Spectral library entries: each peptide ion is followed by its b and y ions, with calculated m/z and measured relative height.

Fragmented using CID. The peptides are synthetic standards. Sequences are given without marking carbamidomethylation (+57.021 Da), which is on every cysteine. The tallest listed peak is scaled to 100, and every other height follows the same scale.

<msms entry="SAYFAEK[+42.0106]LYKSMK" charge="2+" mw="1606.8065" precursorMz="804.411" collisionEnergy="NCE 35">
<mzs>278.153 322.140 365.185 469.208 470.270 476.742 493.280 534.792 540.245 558.274 570.310 643.844 656.344 665.838 669.288 725.376 760.895 769.428 839.393 939.533 952.477 1068.576 1115.541 1139.613 1243.636 1286.681 1330.668 1449.745 1461.708</mzs>
<intensities>7.0 18.0 48.0 5.0 4.0 2.0 30.0 3.0 8.0 1.0 14.0 58.0 54.0 4.0 9.0 100.0 10.0 42.0 14.0 56.0 33.0 63.0 30.0 98.0 7.0 36.0 26.0 5.0 17.0</intensities>
<ann>"y2" "b3" "y3" "b4" "y7^2" "b8^2" "y4" "y8^2" "b5" "b9^2" "y9^2" "y10^2" "y5" "b11^2" "b6" "y11^2" "y12^2" "y6" "b7" "y7" "b8" "y8" "b9" "y9" "b10" "y10" "b11" "y11" "b12"</ann>
</msms>

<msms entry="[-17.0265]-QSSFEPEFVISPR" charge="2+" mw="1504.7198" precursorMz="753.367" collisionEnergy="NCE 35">
<mzs>272.172 359.204 359.716 433.172 472.288 537.285 562.214 571.356 610.819 654.335 659.267 697.851 718.425 788.310 847.467 935.378 944.520 1034.447 1073.563 1147.531 1234.563 1331.615</mzs>
<intensities>7.0 51.0 5.0 18.0 18.0 5.0 30.0 31.0 3.0 8.0 3.0 4.0 8.0 4.0 3.0 23.0 100.0 18.0 7.0 56.0 10.0 2.0</intensities>
<ann>"y2" "y3" "y6^2" "b4" "y4" "y9^2" "b5" "y5" "y10^2" "y11^2" "b6" "y12^2" "y6" "b7" "y7" "b8" "y8" "b9" "y9" "b10" "b11" "b12"</ann>
</msms>

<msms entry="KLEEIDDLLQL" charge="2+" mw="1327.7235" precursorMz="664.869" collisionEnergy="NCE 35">
<mzs>242.186 260.160 373.245 478.750 486.329 500.271 535.292 599.322 601.356 613.356 716.383 728.383 829.467 843.409 956.494 958.509 1069.578 1087.552 1197.636 1200.636</mzs>
<intensities>12.2 14.9 6.8 4.1 5.4 5.4 27.0 100.0 6.8 24.3 10.8 5.4 5.4 4.1 27.0 5.4 48.7 2.7 4.1 1.4</intensities>
<ann>"b2" "y2" "y3" "b8^2" "y4" "b4" "b9^2" "b10^2" "y5" "b5" "y6" "b6" "y7" "b7" "b8" "y8" "b9" "y9" "b10" "y10"</ann>
</msms>